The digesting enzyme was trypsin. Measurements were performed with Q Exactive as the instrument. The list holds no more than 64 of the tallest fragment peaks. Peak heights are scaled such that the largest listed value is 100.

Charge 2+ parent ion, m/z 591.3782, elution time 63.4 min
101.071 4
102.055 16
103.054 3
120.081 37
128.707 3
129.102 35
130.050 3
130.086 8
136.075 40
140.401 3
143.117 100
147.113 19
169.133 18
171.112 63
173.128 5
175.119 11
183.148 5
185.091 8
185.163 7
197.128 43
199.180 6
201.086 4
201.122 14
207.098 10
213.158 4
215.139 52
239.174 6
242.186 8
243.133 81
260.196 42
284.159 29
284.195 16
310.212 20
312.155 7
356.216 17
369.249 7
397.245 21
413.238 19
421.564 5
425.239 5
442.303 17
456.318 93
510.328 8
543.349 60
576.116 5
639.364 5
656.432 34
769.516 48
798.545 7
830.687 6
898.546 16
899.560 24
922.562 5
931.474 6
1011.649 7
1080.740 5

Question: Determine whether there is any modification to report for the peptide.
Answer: Negative.

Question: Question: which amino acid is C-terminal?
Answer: The residue is lysine (K).

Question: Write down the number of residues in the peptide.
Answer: It has 11 residues.

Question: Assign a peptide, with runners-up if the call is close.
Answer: AVIEIISPVLK
ID confidence: very high

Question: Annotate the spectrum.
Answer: 147.11 y1, 260.20 y2, 456.32 y4, 543.35 y5, 656.43 y6, 769.52 y7, 1011.65 y9, 171.11 b2, 284.20 b3, 413.24 b4, 922.56 b9, 129.10 y1-H2O, 130.09 y1-NH3, 242.19 y2-H2O, 143.12 a2, 169.13 PV-CO internal, 173.13 IS-CO internal, 185.09 SP internal, 185.16 VI-CO internal, 197.13 PV internal, 201.12 IS internal, 213.16 VI internal, 215.14 IE-CO internal, 243.13 IE internal, 284.16 SPV internal, 310.21 PVL internal, 356.22 IEI internal, 397.25 ISPV internal, 102.06 Imm-E

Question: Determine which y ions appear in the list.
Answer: y1, y2, y4, y5, y6, y7 and y9.

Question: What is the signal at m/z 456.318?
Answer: The peak at m/z 456.318 is y4: the last 4 residues (PVLK), charge 1+.

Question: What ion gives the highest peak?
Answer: The signal at m/z 143.117 corresponds to a2, namely the first 2 residues (AV), charge 1+, minus CO.

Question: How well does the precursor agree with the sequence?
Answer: The m/z calculates to 591.3788, so the error is -1.1 ppm.